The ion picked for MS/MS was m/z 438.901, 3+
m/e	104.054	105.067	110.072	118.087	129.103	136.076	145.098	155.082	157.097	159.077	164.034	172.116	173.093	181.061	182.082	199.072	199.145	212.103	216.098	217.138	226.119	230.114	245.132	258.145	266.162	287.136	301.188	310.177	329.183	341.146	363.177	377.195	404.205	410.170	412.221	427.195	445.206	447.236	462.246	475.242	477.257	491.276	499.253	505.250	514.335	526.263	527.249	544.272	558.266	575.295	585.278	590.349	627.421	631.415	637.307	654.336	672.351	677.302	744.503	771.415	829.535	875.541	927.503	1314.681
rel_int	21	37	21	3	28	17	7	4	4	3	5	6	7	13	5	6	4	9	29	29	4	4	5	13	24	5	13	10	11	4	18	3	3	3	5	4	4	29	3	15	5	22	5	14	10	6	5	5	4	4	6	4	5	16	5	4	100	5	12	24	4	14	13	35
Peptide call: SQATGVVPQHKY
Certainty: confident
Monoisotopic mass: 1313.6728 Da
Explained intensity: 53%
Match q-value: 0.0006
Protein match: Tubulin polyglutamylase TTLL5 (TTLL5, Q6EMB2)
Position in protein: 1128-1139
Precursor neutral mass: 1313.681 Da
Order not shown by the fragments: S1-Q2
Peak annotations:
| m/z | ion |
|---|---|
| 110.072 | imm(H) |
| 136.076 | imm(Y) |
| 182.082 | y1 |
| 199.072 | b2-NH3 |
| 212.103 | ATG-H2O internal |
| 216.098 | b2 |
| 230.114 | ATG internal |
| 258.145 | TGV internal |
| 287.136 | b3 |
| 310.177 | y2 |
| 329.183 | ATGV internal |
| 363.177 | PQH internal |
| 427.195 | b5-H2O |
| 445.206 | b5 |
| 447.236 | y3 |
| 462.246 | VPQH internal |
| 491.276 | PQHK internal |
| 526.263 | b6-H2O |
| 527.249 | b6-NH3 |
| 544.272 | b6 |
| 558.266 | y4-NH3 |
| 575.295 | y4 |
| 672.351 | y5 |
| 771.415 | y6 |
| 927.503 | y8 |
| 1314.681 | precursor |

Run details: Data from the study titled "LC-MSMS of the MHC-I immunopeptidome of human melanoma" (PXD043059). Material from Homo sapiens was analysed. Sample details: extract: MHC class I immunoprecipitated peptides. The experiment did not involve protease digestion of the sample. Recorded on orbitrap.